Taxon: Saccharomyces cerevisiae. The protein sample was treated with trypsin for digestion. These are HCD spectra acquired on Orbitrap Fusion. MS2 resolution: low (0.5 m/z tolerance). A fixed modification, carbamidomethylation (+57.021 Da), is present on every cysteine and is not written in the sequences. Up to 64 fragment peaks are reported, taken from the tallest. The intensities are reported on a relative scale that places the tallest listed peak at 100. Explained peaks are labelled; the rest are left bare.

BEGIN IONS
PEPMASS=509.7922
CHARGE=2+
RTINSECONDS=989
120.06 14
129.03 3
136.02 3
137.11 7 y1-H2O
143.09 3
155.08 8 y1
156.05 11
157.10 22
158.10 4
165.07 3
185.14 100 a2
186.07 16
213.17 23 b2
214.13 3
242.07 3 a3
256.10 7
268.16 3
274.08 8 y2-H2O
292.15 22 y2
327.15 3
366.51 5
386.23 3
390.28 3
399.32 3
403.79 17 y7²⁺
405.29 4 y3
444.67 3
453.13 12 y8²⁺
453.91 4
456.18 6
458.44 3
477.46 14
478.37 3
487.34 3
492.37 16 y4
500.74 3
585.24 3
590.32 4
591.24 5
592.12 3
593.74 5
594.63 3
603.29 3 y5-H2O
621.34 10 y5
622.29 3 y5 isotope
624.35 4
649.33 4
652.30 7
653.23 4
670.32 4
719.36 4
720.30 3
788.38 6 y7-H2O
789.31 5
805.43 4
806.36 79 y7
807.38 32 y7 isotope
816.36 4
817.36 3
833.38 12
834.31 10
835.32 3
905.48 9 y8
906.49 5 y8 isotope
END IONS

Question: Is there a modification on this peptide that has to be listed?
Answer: Yes. The peptide carries the following: a heavy SILAC label on K9.

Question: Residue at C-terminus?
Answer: Residue: lysine (K).

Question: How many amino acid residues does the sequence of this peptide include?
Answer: 9 residues long.

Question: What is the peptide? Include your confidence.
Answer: LVGQESIHK(+8.01) (99%)

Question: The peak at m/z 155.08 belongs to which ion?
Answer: The peak at m/z 155.08 belongs to y1, i.e. the last residue (K), charge 1+.

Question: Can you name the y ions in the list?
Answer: y1, y2, y3, y4, y5, y7 and y8.